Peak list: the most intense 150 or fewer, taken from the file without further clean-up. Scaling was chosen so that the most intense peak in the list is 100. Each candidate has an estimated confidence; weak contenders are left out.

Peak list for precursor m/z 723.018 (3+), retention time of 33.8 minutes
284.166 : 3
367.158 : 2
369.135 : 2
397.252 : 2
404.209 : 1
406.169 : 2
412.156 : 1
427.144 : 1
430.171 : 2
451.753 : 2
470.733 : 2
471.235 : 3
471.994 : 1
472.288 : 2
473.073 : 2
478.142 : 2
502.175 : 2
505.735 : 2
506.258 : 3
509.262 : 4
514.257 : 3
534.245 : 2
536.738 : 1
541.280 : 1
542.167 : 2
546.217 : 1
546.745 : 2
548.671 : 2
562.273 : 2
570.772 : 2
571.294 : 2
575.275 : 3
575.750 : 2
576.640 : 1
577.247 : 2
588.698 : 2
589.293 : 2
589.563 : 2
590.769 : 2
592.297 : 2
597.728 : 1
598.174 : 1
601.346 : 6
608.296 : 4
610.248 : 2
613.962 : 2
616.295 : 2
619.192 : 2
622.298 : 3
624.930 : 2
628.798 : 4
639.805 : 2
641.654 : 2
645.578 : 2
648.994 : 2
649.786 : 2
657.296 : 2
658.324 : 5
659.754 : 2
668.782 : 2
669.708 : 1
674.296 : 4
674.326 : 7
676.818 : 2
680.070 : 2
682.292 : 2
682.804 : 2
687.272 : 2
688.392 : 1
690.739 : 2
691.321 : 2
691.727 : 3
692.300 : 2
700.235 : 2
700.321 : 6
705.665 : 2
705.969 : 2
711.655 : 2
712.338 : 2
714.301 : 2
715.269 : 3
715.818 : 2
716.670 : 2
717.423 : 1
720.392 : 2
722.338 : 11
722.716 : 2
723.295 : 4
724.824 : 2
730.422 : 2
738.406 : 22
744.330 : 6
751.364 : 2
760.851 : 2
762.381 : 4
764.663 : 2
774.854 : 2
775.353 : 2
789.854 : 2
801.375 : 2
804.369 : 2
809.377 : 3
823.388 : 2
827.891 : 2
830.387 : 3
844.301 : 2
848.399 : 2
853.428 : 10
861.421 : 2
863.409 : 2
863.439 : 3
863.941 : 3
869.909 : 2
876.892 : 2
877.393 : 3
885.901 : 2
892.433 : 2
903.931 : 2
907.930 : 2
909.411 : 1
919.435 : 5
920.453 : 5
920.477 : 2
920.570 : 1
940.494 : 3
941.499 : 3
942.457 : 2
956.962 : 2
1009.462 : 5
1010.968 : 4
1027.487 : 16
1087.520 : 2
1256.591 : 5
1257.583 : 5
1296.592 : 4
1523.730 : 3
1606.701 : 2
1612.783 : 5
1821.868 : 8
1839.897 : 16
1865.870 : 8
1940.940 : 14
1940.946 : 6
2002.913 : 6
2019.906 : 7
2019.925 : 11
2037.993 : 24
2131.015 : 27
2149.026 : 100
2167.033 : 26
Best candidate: EPTGGINKDDISSDHGFLHK
Estimated confidence: 0.99
Alternative assignments: none
PTMs: none
Calculated mass: 2166.0342 Da
Share of listed intensity explained: 34%
Bond coverage: 14 of 19
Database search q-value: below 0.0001
Measured neutral mass: 2166.032 Da
Stretches of unproven order: N7-D10, G16-F17
Labelled peaks: 284.17 = y2, 367.16 = b4-H2O, 397.25 = y3, 470.73 = y8^2, 505.74 = y9-NH3^2, 514.26 = y9^2, 562.27 = b11-NH3^2, 570.77 = b11^2, 601.35 = y5, 676.82 = y12-H2O^2, 738.41 = y6, 774.85 = b15-H2O^2, 775.35 = b15-NH3^2, 853.43 = y7, 863.44 = y15^2, 863.94 = y15^2 iso1, 876.89 = b17-H2O^2, 877.39 = b17-NH3^2, 885.90 = b17^2, 920.45 = y17^2, 942.46 = b18^2, 1009.46 = b10-H2O, 1010.97 = b19^2, 1027.49 = b10, 1296.59 = b13-H2O, 1606.70 = b16-NH3, 1612.78 = y14, 1821.87 = y17-H2O, 1839.90 = y17, 1865.87 = b18-H2O, 1940.95 = y18, 2002.91 = b19-H2O, 2037.99 = y19, 2167.03 = prec

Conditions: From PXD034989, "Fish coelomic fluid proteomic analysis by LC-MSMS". Protein cleavage by trypsin. These spectra were measured on timsTOF Pro.